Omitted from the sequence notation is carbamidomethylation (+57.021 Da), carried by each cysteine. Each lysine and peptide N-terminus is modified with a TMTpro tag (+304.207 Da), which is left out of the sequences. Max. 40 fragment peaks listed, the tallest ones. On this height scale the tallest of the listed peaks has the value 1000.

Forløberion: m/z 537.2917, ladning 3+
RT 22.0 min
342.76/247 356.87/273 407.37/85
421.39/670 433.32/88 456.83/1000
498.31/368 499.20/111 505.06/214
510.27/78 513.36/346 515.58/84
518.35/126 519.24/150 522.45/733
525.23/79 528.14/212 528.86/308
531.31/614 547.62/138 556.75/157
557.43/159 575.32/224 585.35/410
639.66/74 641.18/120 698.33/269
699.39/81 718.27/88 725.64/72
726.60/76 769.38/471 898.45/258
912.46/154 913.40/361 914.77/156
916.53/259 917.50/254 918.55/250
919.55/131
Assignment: AQAHEALSPPER
ID confidence: 0.99
Next best: none
Formula: C63[13C]7H113N19[15N]2O22; Explained intensity: 56%; Backbone bonds with an ion: 7 of 11; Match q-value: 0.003; Protein: TRPM8 channel-associated factor 2 (TCAF2, A6NFQ2); Precursor neutral mass: 1608.853 Da
Fragment ions:
342.76/247 [?] 356.87/273 [b4^2+] 407.37/85 [?]
421.39/670 [b5^2+] 433.32/88 [?] 456.83/1000 [b6^2+]
498.31/368 [y4] 499.20/111 [y4 isotope] 505.06/214 [?]
510.27/78 [?] 513.36/346 [b7^2+] 515.58/84 [?]
518.35/126 [y9^2+] 519.24/150 [?] 522.45/733 [?]
525.23/79 [?] 528.14/212 [?] 528.86/308 [?]
531.31/614 [prec-H2O^3+] 547.62/138 [?] 556.75/157 [b8^2+]
557.43/159 [?] 575.32/224 [b3] 585.35/410 [y5]
639.66/74 [?] 641.18/120 [?] 698.33/269 [y6]
699.39/81 [y6 isotope] 718.27/88 [b11^2+] 725.64/72 [?]
726.60/76 [?] 769.38/471 [y7] 898.45/258 [y8]
912.46/154 [b6] 913.40/361 [?] 914.77/156 [?]
916.53/259 [?] 917.50/254 [?] 918.55/250 [?]
919.55/131 [?]

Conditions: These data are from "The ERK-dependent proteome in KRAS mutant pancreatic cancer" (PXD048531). Material from Homo sapiens was analysed. Sample conditions: material: cultured cells; health: pancreatic ductal adenocarcinoma (KRAS mutant); extract: total peptides (global proteome); multiplexed conditions: SCH772984 1 uM vs vehicle (DMSO), 1 h and 24 h; fraction: 8. Peptides were produced with trypsin as the protease. The measurements used Orbitrap Fusion Lumos as the mass spectrometer and CID for fragmentation. Fragments were measured at unit resolution, so match them within 0.5 m/z.